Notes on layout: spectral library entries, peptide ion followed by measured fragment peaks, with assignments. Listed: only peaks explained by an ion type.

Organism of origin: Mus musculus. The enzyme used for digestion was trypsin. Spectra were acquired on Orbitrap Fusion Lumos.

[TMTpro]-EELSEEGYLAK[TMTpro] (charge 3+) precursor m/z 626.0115
136.08 : 849 "Imm-Y"
187.07 : 42 "int(EG)"
199.07 : 49 "int(SE-18)"
217.08 : 70 "int(SE)"
241.08 : 64 "int(EE-18)"
259.09 : 58 "int(EE)"
305.21 : 182 "cleaved tag"
434.26 : 171 "b1"
451.32 : 989 "y1"
522.36 : 999 "y2"
563.30 : 364 "b2"
635.44 : 316 "y3"
648.39 : 56 "a3"
676.38 : 414 "b3"
745.40 : 238 "b4-18"
763.41 : 322 "b4"
798.50 : 37 "y4"
864.46 : 54 "a5"
874.45 : 84 "b5-18"
892.46 : 376 "b5"
1060.51 : 65 "b7-18"
1078.52 : 821 "b7"
1213.59 : 80 "a8"
1241.58 : 103 "b8"
Chance of being right: 0.99